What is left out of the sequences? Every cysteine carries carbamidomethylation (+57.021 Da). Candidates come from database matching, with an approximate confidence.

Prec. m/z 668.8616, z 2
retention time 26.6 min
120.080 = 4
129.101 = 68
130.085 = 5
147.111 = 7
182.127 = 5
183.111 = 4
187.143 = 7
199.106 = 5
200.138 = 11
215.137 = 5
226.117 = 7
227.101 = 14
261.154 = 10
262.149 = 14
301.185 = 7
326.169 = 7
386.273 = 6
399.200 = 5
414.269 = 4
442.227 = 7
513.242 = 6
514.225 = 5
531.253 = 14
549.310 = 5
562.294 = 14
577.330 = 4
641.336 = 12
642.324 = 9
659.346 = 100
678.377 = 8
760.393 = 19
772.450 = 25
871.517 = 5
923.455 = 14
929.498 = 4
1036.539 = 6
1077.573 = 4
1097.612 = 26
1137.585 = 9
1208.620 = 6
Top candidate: KATIYTPPGFNK (prob. 99%)
Modifications: none | Theoretical neutral mass: 1335.7187 Da | Mass error: -7.5 ppm | Explained intensity: 71% | Bond coverage: 10 of 11 | Protein match: Candidate bifunctional acetylxylan esterase/feruloyl esterase Carbohydrate esterase family 1/carbohydrate esterase family 6 (Fjoh_3878, A5FD34) | Residues: 322-333 | Taxon: Flavobacterium johnsoniae | Observed mass: 1335.709 Da | Residues the ladder does not order: P8-G9
Assigned peaks:
  147.111 y_1 +K
  261.154 y_2 +N
  562.294 y_5 +PGF
  659.346 y_6 +P
  760.393 y_7 +T
  923.455 y_8 +Y
  1036.539 y_9 +I
  1137.585 y_10 +T
  1208.620 y_11 +A
  200.138 b_2 +KA
  301.185 b_3 +T
  414.269 b_4 +I
  577.330 b_5 +Y
  678.377 b_6 +T
  929.498 b_9 +PPG
  129.101 y_1-H2O
  130.085 y_1-NH3
  642.324 y_6-NH3
  182.127 b_2-H2O
  183.111 b_2-NH3
  386.273 a_4
  187.143 int. TI-CO
  199.106 int. TP
  215.137 int. TI
  399.200 int. PPGF
  513.242 int. PPGFN
  120.080 imm(F)

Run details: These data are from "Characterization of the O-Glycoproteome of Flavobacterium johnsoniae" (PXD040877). Taxonomy: Flavobacterium johnsoniae UW101. Recorded for this sample: strain: UW101; material: soluble fraction; extract: SDS-PAGE gel bands, trypsin digest. Digestion protease: trypsin. Instrument used: Orbitrap Fusion Lumos.